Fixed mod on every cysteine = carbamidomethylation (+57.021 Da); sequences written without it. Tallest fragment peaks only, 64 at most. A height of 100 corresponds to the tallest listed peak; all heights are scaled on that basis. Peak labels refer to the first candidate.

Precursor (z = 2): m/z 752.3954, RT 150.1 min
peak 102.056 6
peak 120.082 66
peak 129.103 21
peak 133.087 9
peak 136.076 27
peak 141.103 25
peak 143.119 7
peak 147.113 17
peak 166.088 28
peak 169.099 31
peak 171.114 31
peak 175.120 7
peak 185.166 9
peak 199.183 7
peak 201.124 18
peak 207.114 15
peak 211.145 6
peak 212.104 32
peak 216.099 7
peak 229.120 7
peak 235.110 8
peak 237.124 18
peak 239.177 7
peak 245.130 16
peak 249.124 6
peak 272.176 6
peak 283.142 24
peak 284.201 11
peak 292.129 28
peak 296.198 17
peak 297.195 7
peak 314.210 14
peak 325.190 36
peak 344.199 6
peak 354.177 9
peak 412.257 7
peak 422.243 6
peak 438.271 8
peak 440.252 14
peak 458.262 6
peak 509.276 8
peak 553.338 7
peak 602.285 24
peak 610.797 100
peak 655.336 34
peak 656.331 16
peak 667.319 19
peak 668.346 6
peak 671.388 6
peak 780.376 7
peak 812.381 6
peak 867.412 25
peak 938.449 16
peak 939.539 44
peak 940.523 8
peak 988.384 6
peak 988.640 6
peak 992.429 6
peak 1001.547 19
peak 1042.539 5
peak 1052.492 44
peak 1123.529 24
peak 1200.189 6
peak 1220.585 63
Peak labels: 147.113 y1 +K; 780.376 y6; 867.412 y7 +S; 938.449 y8 +A; 1052.492 y9 +N; 1123.529 y10 +A; 1220.585 y11 +P; 610.797 y11++; 171.114 b2 +IG; 284.201 b3 +L; 129.103 y1-H2O; 602.285 y11-NH3++; 143.119 a2; 283.142 int. PAN; 354.177 int. PANA; 102.056 Imm-E; 120.082 Imm-F
Proposed peptide: IGLPANASLEEFDK
ID confidence: very high
Mods: none; Formula: C67H106N16O23; Bonds covered: 8 of 13; Source protein: CCA tRNA nucleotidyltransferase 1, mitochondrial (TRNT1, Q96Q11); Organism: Homo sapiens

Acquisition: Sample organism: Homo sapiens. Experimental condition: method: Q Exactive, LC-MS/MS. Fragmentation | HCD.